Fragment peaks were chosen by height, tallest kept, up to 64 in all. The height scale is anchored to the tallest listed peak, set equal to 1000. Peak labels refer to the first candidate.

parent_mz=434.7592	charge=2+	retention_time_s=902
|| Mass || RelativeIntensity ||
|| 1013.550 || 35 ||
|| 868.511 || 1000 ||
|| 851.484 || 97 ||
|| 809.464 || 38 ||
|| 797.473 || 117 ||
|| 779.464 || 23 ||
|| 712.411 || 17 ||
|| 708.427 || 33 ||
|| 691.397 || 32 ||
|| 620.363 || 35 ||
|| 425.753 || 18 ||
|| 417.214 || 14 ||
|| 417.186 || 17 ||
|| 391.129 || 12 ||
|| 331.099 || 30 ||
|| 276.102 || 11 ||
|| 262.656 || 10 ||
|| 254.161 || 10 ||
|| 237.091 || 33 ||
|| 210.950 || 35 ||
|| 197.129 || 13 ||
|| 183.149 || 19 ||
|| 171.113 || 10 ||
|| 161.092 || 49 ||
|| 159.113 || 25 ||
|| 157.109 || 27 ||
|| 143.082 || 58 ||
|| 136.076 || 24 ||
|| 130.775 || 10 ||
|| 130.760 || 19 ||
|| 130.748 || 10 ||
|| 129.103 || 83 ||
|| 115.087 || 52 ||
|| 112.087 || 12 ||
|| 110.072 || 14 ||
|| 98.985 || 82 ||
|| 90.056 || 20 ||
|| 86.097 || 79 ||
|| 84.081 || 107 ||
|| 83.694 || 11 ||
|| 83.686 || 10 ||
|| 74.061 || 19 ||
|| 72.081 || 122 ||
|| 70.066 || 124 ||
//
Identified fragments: y1 at 90.056 | y2 at 161.092 | y7 at 712.411 | b2 at 254.161 | b4²⁺ at 262.656 | b6 at 708.427 | b7 at 779.464 | y2-H2O at 143.082 | b5-NH3 at 620.363 | b6-NH3 at 691.397 | p-H2O²⁺ at 425.753 | p at 868.511 | imm. P at 70.066 | imm. L/I at 86.097 | imm. R-NH3 at 112.087
Top candidate: RPRNLAAA
Probability: 0.98
Modifications: none; Elemental formula: C36H65N15O10; Matched intensity: 58%; Protein's organism: Homo sapiens; Neutral mass: 867.504 Da; Order taken from the database: R3-N4, L5-A6

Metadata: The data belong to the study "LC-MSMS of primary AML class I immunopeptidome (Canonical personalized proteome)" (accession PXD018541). Sample origin: Homo sapiens. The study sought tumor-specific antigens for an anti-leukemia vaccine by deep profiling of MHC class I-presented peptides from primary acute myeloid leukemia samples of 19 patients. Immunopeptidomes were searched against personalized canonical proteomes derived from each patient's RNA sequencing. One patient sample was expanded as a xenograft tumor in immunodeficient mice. Sample details: material: leukemic blasts; clinical group: acute myeloid leukemia; extract: MHC class I peptides. The peptides went into the measurement without being digested by a protease. Instrument for these spectra: Q Exactive HF.